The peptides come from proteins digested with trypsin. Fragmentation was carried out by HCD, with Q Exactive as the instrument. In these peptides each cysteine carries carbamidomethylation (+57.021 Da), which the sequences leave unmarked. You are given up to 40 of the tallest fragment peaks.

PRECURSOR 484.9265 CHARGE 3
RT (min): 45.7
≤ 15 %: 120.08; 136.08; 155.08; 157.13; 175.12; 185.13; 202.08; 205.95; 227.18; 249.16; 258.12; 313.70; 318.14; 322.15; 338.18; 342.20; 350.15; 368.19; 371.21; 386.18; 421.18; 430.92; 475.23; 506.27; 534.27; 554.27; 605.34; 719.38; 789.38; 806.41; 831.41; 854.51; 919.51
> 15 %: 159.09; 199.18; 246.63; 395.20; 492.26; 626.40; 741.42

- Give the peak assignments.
  492.26 [y4]; 246.63 [y4 2+]; 395.20 [y3]; 159.09 [W immonium]; 175.12 [y1]; 475.23 [y4-NH3]; 534.27 [b4]; 371.21 [b3]; 322.15 [internal WY-CO]; 136.08 [Y immonium]; 185.13 [b2]; 157.13 [a2]; 806.41 [y7]; 258.12 [internal AW]; 421.18 [internal AWY]; 350.15 [internal WY]; 506.27 [a4]; 202.08 [internal SN]; 719.38 [y6]; 789.38 [y7-NH3]; 338.18 [y2]; 831.41 [b7-NH3]; 318.14 [internal PGY]; 155.08 [internal PG]; 605.34 [y5]

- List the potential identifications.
  IAWYLSNLPGYR, secure, 99%

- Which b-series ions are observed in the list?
  b2, b3 and b4.

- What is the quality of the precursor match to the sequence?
  m/z (calc) = 484.9260; error = +1.1 ppm.

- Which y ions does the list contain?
  y1, y2, y3, y4, y5, y6 and y7.